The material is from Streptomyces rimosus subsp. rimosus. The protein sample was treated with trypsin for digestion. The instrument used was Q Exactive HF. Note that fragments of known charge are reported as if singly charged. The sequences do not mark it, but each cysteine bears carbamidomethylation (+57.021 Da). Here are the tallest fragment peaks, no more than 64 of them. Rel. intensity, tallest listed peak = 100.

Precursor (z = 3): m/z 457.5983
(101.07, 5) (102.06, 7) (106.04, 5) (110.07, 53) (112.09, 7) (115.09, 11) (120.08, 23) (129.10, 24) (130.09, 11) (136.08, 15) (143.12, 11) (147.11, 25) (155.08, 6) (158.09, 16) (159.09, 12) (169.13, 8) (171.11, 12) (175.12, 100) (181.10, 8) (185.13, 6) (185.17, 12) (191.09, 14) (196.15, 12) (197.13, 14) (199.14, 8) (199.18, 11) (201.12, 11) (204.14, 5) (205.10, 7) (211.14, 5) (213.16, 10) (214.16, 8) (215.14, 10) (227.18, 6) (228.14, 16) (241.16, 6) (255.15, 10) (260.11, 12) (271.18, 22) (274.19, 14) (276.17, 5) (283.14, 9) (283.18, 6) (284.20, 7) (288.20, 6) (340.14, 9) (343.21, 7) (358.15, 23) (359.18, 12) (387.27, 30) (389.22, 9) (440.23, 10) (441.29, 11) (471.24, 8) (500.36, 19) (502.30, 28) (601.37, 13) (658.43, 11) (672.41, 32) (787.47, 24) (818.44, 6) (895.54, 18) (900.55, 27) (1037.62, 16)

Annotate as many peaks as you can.
y1 +R 175.12
y2 +V 274.19
y3 +L 387.27
y4 +L 500.36
y6 +SA 658.43
y7 +E 787.47
y8 +L 900.55
y9 +H 1037.62
b2 +LG 171.11
b4 +YH 471.24
y1-NH3 158.09
a2 143.12
internal GYH 358.15
imm(E) 102.06
imm(H) 110.07
imm(R-NH3) 112.09
imm(Y) 136.08

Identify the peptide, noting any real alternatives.
LGYHLESALLVR
Assignment confidence: 99%

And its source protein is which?
Ribonuclease 3 (rnc, A0ABY3YYC7), residues 31 to 42.

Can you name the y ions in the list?
y1, y2, y3, y4, y6, y7, y8 and y9.

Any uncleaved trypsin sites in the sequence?
Missed sites: 0.

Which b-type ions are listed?
b2 and b4.